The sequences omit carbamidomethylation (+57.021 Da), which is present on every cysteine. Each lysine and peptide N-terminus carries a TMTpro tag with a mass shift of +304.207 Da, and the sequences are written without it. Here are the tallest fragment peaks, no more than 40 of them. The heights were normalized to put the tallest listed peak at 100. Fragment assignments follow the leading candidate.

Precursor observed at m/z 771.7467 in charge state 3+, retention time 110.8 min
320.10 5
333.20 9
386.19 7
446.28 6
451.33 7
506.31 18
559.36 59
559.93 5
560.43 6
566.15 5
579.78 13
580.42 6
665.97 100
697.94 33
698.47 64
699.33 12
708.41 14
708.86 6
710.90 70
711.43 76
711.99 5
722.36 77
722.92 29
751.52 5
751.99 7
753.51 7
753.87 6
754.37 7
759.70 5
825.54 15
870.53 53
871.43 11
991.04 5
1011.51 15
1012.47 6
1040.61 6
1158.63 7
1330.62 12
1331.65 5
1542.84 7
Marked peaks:
333.20	y3 +TGR
446.28	y4 +L
559.36	y5 +L
386.19	y7^2 +PD
870.53	y8 +V
1040.61	y10 +GI
825.54	b4
1011.51	b5 +W
506.31	b5^2
1158.63	b6 +F
579.78	b6^2
1330.62	b8 +DG
665.97	b8^2
722.36	b9^2 +I
1542.84	b10 +V
991.04	b14^2
753.51	y7-H2O
871.43	y8+i
1012.47	b5+i
1331.65	b8+i
Top candidate: M[+15.9949]LPYWFDGIVPDLLTGR
Match confidence: firm
Modifications: oxidation on M1
Monoisotopic mass: 2312.2200 Da
Explained intensity: 54%
Cleavages seen: 10 of 16
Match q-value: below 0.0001

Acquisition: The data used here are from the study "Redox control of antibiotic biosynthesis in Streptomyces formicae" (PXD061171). Source organism: Streptomyces formicae. Cleaved with trypsin. Setup: Orbitrap Eclipse, CID. Fragment tolerance: 0.5 m/z.